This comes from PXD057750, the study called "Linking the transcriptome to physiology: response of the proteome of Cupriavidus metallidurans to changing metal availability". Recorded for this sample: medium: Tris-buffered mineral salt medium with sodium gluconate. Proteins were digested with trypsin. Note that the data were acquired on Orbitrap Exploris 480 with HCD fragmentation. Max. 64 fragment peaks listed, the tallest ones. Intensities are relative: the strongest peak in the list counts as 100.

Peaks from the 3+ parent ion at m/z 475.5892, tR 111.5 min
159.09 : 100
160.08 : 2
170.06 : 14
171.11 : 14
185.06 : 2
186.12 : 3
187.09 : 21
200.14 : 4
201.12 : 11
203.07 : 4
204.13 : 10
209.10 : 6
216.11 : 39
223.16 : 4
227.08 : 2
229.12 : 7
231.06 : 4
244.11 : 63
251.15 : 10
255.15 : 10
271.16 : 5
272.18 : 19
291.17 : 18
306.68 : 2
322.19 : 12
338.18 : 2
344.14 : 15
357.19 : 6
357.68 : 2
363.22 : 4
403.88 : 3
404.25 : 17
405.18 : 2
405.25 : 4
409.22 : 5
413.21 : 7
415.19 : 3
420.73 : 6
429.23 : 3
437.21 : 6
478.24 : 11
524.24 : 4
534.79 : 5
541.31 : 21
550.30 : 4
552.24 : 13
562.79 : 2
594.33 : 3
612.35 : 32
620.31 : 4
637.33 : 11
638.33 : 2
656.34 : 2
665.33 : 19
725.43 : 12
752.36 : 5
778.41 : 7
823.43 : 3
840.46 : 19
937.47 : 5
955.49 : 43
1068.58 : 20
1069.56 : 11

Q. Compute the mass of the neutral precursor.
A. M = (m/z − 1.00728) × 3 = 1423.746 Da.

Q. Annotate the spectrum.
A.
* 204.13 = y2+ +GK
* 291.17 = y3+ +S
* 404.25 = y4+ +L
* 541.31 = y5+ +H
* 271.16 = y5++
* 612.35 = y6+ +A
* 306.68 = y6++
* 725.43 = y7+ +I
* 363.22 = y7++
* 840.46 = y8+ +D
* 420.73 = y8++
* 955.49 = y9+ +D
* 478.24 = y9++
* 1068.58 = y10+ +I
* 534.79 = y10++
* 656.34 = y12++ +GW
* 171.11 = b2+ +LG
* 357.19 = b3+ +W
* 186.12 = y2-H2O+
* 594.33 = y6-H2O+
* 823.43 = y8-NH3+
* 937.47 = y9-H2O+
* 201.12 = int LS
* 203.07 = int DD-CO
* 209.10 = int AH
* 216.11 = int GW-CO
* 223.16 = int HL-CO
* 229.12 = int ID
* 231.06 = int DD
* 244.11 = int GW
* 251.15 = int HL
* 322.19 = int IAH
* 338.18 = int HLS
* 344.14 = int IDD
* 409.22 = int AHLS
* 437.21 = int DIAH
* 159.09 = imm W

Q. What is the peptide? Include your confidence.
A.
#1 LGWIDDIAHLSGK (confident, 99%)

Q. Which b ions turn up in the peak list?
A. b2 and b3.

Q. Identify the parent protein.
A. Ubiquinone biosynthesis O-methyltransferase (ubiG, Q1LQH9), residues 53 to 65.

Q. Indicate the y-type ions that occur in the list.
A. y2, y3, y4, y5, y6, y7, y8, y9, y10 and y12.